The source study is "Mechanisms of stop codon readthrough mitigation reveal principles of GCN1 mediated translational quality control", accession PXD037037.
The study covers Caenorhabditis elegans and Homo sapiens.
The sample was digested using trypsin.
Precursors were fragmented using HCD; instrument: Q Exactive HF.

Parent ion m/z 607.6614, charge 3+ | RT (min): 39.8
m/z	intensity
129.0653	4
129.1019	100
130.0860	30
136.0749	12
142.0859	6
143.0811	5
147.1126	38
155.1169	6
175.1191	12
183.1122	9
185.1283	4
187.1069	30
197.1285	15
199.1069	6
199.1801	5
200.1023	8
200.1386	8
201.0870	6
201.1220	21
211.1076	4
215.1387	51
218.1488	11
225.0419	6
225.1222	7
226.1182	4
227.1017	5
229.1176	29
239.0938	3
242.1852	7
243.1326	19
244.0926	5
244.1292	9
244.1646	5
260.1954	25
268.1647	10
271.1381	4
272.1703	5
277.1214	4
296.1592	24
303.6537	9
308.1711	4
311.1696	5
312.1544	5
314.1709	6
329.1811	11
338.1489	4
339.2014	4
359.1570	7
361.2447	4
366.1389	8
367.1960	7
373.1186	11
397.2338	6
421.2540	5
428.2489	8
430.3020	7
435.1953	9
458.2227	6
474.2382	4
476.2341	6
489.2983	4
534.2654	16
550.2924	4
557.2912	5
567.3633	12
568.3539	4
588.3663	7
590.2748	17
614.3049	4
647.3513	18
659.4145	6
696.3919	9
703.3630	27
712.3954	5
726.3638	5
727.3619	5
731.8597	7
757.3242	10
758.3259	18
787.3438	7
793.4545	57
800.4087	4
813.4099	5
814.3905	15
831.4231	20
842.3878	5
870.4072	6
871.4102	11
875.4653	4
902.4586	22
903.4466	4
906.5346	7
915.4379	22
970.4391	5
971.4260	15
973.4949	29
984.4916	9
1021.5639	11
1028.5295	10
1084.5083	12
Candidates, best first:
#1 KAEVEGK(cm)DLPEHAVLK (fair, 75%)
Assigned peaks:
- 129.10: y1-H2O
- 793.45: y7
- 147.11: y1
- 130.09: y1-NH3
- 260.20: y2
- 915.44: b8
- 647.35: internal PEHAVL
- 534.27: internal PEHAV
- 567.36: y5
- 1021.56: y9
- 329.18: b3
- 1028.53: b9
- 435.20: internal PEHA
- 183.11: b2-NH3
- 428.25: b4
- 200.14: b2
- 242.19: y2-H2O
- 430.30: y4
- 359.16: internal GK(cm)D
- 906.53: y8
- 731.86: b13++
- 458.22: b8++
- 397.23: y7++
- 557.29: b5
- 311.17: b3-H2O
- 421.25: internal HAVL
- 312.15: b3-NH3
- 614.30: b6
- 800.41: b7
- 308.17: internal HAV